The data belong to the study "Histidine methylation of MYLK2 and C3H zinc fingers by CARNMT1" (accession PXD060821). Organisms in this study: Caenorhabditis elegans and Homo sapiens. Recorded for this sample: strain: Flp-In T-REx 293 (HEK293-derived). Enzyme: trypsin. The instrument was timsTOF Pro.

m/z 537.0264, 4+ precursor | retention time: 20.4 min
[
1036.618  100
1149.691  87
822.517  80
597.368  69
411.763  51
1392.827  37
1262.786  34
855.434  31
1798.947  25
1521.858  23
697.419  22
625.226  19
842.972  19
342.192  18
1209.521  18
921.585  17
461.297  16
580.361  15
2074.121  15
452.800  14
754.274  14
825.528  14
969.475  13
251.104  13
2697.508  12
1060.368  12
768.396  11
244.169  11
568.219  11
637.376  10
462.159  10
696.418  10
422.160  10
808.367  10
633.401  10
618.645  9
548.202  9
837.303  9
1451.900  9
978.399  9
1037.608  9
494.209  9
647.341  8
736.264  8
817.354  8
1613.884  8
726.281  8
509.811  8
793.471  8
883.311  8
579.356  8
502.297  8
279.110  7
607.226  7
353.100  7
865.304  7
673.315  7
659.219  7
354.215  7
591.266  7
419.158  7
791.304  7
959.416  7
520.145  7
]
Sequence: GMSADYEEILDVPKPQKPK
ID confidence: high, 99%
PTMs: none
Error: -2.7 ppm
Backbone bonds with an ion: 11 of 18
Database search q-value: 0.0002
Order taken from the database: G1-A4, P13-K14, P15-K17, P18-K19
Identified fragments: y2 = 244.169, KPQ internal = 354.215, y7^2 = 411.763, y8^2 = 461.297, b5 = 462.159, y9-H2O^2 = 509.811, PKPQK internal = 579.356, y5 = 597.368, b6-H2O = 607.226, b6 = 625.226, y12^2 = 696.418, b7-H2O = 736.264, b7 = 754.274, y7 = 822.517, b8-H2O = 865.304, b8 = 883.311, y8 = 921.585, b9-H2O = 978.399, y9 = 1036.618, y10 = 1149.691, y11 = 1262.786, y15 = 1798.947